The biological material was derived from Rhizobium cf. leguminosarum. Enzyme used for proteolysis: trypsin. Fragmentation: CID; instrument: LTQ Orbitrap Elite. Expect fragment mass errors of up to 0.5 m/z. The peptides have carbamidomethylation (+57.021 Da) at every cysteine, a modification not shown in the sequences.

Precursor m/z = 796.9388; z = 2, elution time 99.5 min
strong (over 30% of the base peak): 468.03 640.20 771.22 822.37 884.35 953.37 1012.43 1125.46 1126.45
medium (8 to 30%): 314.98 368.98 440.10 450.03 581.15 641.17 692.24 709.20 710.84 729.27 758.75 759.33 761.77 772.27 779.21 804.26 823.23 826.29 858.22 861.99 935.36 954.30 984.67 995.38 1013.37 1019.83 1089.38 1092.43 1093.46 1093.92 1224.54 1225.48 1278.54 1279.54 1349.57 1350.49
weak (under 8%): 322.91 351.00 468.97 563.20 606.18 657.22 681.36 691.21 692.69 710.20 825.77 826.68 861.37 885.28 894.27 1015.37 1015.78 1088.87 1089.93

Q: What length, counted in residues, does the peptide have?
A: 15 residues in total.

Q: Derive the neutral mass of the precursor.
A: The neutral mass is 1591.863 Da, from (m/z − 1.00728) × 2.

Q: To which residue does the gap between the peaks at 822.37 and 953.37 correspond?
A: The spacing of 131.00 matches methionine (M), whose residue mass is 131.04.

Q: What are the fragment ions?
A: y3+ +APK = 314.98, y6+ +PEV = 640.20, y7+ +M = 771.22, y8+ +L = 884.35, y9+ +Q = 1012.43, y10+ +I = 1125.46, y11+ +V = 1224.54, y13++ +PV = 710.84, b4+ = 368.98, b5+ +V = 468.03, b6+ +I = 581.15, b7+ +Q = 709.20, b8+ +L = 822.37, b9+ +M = 953.37, b12+ +PEV = 1278.54, b13+ +A = 1349.57, y9-NH3+ = 995.38, b4-H2O+ = 351.00, b5-H2O+ = 450.03, b7-H2O+ = 691.21, b7-NH3+ = 692.24, b8-H2O+ = 804.26, b9-H2O+ = 935.36, a5+ = 440.10, b5+ 13C = 468.97, y6+ 13C = 641.17, b7+ 13C = 710.20, y7+ 13C = 772.27, b8+ 13C = 823.23, y8+ 13C = 885.28, b9+ 13C = 954.30, y9+ 13C = 1013.37, y10+ 13C = 1126.45, y11+ 13C = 1225.48, b12+ 13C = 1279.54, b13+ 13C = 1350.49

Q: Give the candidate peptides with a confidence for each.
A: DGPVVIQLMPEVAPK
Confidence: 0.99

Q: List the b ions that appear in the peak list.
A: b4, b5, b6, b7, b8, b9, b12 and b13.